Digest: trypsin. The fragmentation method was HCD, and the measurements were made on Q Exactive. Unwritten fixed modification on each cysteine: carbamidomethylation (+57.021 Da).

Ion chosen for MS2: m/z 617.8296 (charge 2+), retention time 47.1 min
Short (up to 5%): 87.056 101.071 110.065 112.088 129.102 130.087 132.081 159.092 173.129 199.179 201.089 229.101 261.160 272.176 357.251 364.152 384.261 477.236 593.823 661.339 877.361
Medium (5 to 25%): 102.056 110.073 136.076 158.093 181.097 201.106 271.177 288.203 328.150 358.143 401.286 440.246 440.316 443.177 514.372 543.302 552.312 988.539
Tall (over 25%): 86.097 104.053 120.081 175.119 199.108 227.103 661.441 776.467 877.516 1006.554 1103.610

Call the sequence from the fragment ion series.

For precursor m/z 617.8296 and charge 2+: neutral mass 1233.645 Da.

The y series goes from the C-terminus, and its starting value is water plus a proton (19.018):
y1 175.119: +156.101 = R
y2 288.203: +113.084 = L/I
y3 401.286: +113.083 = L/I
y4 514.372: +113.086 = L/I
y5 661.441: +147.069 = F
y6 776.467: +115.026 = D
y7 877.516: +101.049 = T
y8 1006.554: +129.038 = E
y9 1103.610: +97.056 = P
Delta mass, final y ion to intact peptide (MH+): 131.04 = M

b-ion ladder, read starting at the N-terminus, from a single proton (1.007):
b2 229.101: +228.094 = perhaps D + L/I, or E + V, or M + P, or N + N (order unknown)
b3 358.143: +129.042 = E

Spectrum assigned to MPETDFLIIR (calc. 1233.643 Da). Caveat: nothing in these steps tells L from I.

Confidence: 0.99
Assignments:
104.053,M immonium
877.516,y7
199.108,PE-CO internal
661.441,y5
175.119,y1
86.097,L/I immonium
227.103,PE internal
1006.554,y8
1103.610,y9
120.081,F immonium
776.467,y6
552.312,y9^2+
543.302,y9-H2O^2+
514.372,y4
102.056,E immonium
201.106,a2
358.143,b3
401.286,y3
328.150,PET internal
271.177,y2-NH3
158.093,y1-NH3
988.539,y8-H2O
288.203,y2
443.177,PETD internal
229.101,b2
261.160,FL internal
364.152,TDF internal
384.261,y3-NH3
112.088,R-NH3 immonium
477.236,TDFL internal